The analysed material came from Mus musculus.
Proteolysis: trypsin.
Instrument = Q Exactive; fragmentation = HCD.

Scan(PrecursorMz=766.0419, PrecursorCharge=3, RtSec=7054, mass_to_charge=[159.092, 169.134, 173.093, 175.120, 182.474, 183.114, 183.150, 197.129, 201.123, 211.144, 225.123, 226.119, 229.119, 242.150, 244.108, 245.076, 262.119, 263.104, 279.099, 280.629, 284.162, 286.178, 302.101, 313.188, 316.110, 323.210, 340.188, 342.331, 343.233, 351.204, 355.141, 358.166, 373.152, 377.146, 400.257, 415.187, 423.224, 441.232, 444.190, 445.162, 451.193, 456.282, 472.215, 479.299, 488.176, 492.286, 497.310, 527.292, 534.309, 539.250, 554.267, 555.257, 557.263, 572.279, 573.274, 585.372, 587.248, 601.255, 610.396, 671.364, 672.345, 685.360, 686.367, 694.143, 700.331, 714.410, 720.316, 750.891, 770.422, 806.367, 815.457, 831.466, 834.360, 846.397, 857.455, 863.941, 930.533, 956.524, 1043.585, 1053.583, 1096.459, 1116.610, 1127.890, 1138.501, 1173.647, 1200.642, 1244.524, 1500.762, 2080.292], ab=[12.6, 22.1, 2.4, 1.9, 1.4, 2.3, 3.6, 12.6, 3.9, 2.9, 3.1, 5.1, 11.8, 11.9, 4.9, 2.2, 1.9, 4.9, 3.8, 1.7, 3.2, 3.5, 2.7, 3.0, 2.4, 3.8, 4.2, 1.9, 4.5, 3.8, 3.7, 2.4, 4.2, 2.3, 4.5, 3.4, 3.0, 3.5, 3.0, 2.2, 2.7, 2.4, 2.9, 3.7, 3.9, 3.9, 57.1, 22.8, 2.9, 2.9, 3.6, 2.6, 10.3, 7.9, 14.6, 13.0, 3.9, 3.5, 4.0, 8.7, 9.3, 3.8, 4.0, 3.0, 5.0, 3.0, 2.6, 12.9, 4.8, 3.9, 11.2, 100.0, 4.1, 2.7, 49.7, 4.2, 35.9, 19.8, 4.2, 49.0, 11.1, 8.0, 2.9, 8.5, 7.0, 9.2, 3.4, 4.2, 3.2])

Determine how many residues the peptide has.
It contains 20 residues.

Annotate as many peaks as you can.
343.233: y3
400.257: y4
497.310: y5
610.396: y6
770.422: y7
857.455: y8
956.524: y9
1053.583: y10
527.292: y10++
1200.642: y11
242.150: b2
313.188: b3
557.263: b5
720.316: b6
834.360: b7
1096.459: b9
225.123: b2-NH3
539.250: b5-H2O
806.367: a7
284.162: int. PVS
351.204: int. PGPV
377.146: int. NFD
444.190: int. PVSC(cam)

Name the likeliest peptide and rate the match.
LQAEDYNFDFPVSC(cam)LPGPVK (99%)
Probably co-isolated: LDEGWVPLETMIK, charge 2, m/z 765.90; its peaks: b2 229.119, y4 492.286, b6 700.331, y7 831.466, y8 930.533, y9 1116.610